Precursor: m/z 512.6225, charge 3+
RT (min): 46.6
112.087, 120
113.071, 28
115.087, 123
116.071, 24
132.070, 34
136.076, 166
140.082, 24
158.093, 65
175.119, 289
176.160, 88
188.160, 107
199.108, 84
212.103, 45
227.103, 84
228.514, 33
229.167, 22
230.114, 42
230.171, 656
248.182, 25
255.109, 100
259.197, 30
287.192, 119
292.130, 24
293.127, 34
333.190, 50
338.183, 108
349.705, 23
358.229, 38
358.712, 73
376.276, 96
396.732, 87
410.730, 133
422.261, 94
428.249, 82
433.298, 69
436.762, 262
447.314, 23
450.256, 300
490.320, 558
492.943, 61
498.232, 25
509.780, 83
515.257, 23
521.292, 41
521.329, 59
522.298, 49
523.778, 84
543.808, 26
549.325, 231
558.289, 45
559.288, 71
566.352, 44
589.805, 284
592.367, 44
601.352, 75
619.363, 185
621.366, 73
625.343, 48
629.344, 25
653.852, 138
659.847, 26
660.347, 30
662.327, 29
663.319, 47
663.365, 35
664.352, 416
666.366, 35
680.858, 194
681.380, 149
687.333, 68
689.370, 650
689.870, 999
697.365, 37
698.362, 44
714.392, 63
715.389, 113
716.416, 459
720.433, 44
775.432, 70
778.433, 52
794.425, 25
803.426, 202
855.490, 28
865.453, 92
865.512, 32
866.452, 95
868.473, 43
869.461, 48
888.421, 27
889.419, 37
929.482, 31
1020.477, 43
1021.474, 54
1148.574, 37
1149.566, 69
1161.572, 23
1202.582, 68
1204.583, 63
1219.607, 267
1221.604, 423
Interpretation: [TMT6plex]-GYVDRPEGGK[TMT6plex] - 0.99
Elemental formula: C62[13C]8H112N16[15N]2O20; Precursor mass error: -3.4 ppm; Bond coverage: 9 of 9; Taxon: Saccharomyces cerevisiae; Cleavage: one end was not made by the enzyme
Explained peaks: y1 at 376.276 | y2 at 433.298 | y3 at 490.320 | y4 at 619.363 | y5 at 716.416 | y5++ at 358.712 | y6++ at 436.762 | y8++ at 543.808 | y9++ at 625.343 | b1 at 287.192 | b2 at 450.256 | b3 at 549.325 | b4 at 664.352 | b5++ at 410.730 | b7++ at 523.778 | y4-H2O at 601.352 | y5-H2O++ at 349.705 | y6-NH3 at 855.490 | y6-NH3++ at 428.249 | b5-NH3 at 803.426 | a1 at 259.197 | a2 at 422.261 | a3 at 521.329 | int(DRPE) at 498.232 | immonium R-NH3 at 112.087 | immonium Y at 136.076 | cleaved tag at 230.171

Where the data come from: Source organism: Saccharomyces cerevisiae. The proteins had been digested by trypsin. Measured on Q Exactive.